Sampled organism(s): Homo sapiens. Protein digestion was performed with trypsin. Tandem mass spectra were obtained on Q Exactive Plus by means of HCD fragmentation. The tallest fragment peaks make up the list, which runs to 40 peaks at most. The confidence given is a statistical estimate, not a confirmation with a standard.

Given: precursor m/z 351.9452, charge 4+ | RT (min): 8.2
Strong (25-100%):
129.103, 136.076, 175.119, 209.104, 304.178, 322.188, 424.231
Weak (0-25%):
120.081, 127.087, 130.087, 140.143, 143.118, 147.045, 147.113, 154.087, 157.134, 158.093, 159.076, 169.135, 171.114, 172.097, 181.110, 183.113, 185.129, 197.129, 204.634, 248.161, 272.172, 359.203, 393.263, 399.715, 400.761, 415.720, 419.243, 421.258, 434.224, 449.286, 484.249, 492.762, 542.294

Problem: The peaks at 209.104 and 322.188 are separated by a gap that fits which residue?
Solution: The gap amounts to 113.084; the matching residue is leucine or isoleucine (L/I) at residue mass 113.084.

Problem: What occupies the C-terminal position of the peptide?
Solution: Arginine, written R.

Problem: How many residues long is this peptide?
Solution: The peptide is 12 residues long.

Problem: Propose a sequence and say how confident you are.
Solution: HALVHSGQRPFR 99%

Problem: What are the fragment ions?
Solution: Imm-F (120.081) | internal-AL-CO (157.134) | y1-NH3+ (158.093) | y1+ (175.119) | a2+ (181.110) | internal-AL (185.129) | b2+ (209.104) | b3-H2O+ (304.178) | b3+ (322.188) | a4+ (393.263) | b8++ (415.720) | y3+ (419.243) | b4+ (421.258) | y7++ (424.231) | y8-NH3++ (484.249) | y8++ (492.762) | b10++ (542.294)

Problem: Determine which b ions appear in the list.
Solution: b2, b3, b4, b8 and b10.

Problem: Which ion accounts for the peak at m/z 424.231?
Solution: Peak at m/z 424.231, assigned y7++: the last 7 residues (SGQRPFR), charge 2+.

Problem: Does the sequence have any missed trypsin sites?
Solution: No missed cleavages.

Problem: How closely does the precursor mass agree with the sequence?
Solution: That is an error of -1.2 ppm, since the calculated m/z is 351.9456.